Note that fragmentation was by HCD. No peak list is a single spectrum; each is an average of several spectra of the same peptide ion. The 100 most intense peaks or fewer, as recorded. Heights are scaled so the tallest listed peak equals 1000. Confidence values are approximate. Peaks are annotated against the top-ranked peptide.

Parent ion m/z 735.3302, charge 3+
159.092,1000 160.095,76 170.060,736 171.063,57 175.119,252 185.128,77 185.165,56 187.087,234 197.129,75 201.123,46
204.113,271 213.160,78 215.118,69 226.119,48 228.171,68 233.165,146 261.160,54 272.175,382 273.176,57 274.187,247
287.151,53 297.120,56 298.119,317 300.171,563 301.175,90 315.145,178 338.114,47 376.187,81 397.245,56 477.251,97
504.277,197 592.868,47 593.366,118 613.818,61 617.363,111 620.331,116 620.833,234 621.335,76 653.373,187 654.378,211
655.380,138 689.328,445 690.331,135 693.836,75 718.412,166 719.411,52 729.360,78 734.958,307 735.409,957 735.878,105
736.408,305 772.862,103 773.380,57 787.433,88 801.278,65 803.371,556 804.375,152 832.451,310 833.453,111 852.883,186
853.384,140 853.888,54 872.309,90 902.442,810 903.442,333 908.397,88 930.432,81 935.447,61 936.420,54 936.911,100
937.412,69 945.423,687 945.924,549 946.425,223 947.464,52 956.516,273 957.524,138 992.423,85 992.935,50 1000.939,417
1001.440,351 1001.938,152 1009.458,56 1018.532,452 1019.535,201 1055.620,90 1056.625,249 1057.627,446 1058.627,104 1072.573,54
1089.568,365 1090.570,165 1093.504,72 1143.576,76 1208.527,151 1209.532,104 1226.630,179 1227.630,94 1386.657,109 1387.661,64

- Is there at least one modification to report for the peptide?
  The answer is yes: carbamidomethylation on C5 and carbamidomethylation on C8.

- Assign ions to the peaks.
  imm. W 159.092
imm. W M+1 160.095
y1 175.119
y2 274.187
a2 287.151
b2-NH3 298.119
b2 315.145
y4 504.277
y10^2 613.818
y5 617.363
y11^2 693.836
y6 718.412
y6 M+1 719.411
y13^2 772.862
y7 832.451
y7 M+1 833.453
y14^2 852.883
y14^2 M+1 853.384
y14^2 M+2 853.888
y15-NH3^2 908.397
y16-H2O^2 936.420
y16-NH3^2 936.911
y16-NH3^2 M+1 937.412
y16^2 945.423
y16^2 M+1 945.924
y16^2 M+2 946.425
y17-NH3^2 1000.939
y17-NH3^2 M+1 1001.440
y17-NH3^2 M+2 1001.938
y17^2 1009.458
y8 1018.532
y8 M+1 1019.535
y9 1089.568
y9 M+1 1090.570
y10 1226.630
y10 M+1 1227.630
y11 1386.657
y11 M+1 1387.661

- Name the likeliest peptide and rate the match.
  {"WQGQC(+57.02)SAC(+57.02)HAWNTITEVR": 0.99}

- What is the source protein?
  DNA repair protein RadA (radA, P24554), residues 21 to 38.

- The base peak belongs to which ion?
  m/z 159.092 is identified as imm. W, representing the immonium ion of tryptophan.

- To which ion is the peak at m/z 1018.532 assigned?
  Identity of m/z 1018.532: y8 - the last 8 residues (WNTITEVR), charge 1+.

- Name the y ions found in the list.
  y1, y2, y4, y5, y6, y7, y8, y9, y10, y11, y13, y14, y16 and y17.